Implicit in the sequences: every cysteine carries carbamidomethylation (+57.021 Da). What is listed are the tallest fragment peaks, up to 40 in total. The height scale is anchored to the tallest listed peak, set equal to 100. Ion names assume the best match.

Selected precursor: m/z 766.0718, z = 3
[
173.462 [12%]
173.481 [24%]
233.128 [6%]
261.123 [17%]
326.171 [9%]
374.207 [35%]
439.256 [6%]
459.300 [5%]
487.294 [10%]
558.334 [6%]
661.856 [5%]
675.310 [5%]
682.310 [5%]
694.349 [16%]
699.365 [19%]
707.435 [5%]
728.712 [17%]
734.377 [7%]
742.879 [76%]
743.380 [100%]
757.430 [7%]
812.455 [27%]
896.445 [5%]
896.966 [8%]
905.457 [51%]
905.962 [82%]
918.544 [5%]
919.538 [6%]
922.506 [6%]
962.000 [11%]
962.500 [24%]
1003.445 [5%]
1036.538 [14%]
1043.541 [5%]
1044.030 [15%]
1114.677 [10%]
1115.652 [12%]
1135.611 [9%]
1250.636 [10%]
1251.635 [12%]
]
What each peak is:
internal PLD 326.17
b3 374.21
internal LPLD 439.26
b4 487.29
internal PLDPHD 675.31
y12^2+ 694.35
y13^2+ 742.88
y13^2+ M+1 743.38
b7 812.46
y16-H2O^2+ 896.45
y16^2+ 905.46
y16^2+ M+1 905.96
y8 922.51
y17^2+ 962.00
y17^2+ M+1 962.50
y9 1036.54
y18^2+ 1043.54
y10 1135.61
y11 1250.64
y11 M+1 1251.64
Sequence: IPYLPLDPHDVNSEYAAIIR (confidence 0.90)
Mods: none | Calculated monoisotopic mass: 2295.1899 Da | Precursor error: +1.6 ppm | Intensity explained: 72% | Backbone bonds with an ion: 9 of 19 | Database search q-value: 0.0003

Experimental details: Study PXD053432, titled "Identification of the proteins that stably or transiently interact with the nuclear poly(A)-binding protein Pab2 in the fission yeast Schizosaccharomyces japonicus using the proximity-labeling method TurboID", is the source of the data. Sample organism: Schizosaccharomyces japonicus. Proteins were proteolysed with trypsin. The fragmentation method was HCD, and the measurements were made on Orbitrap Fusion.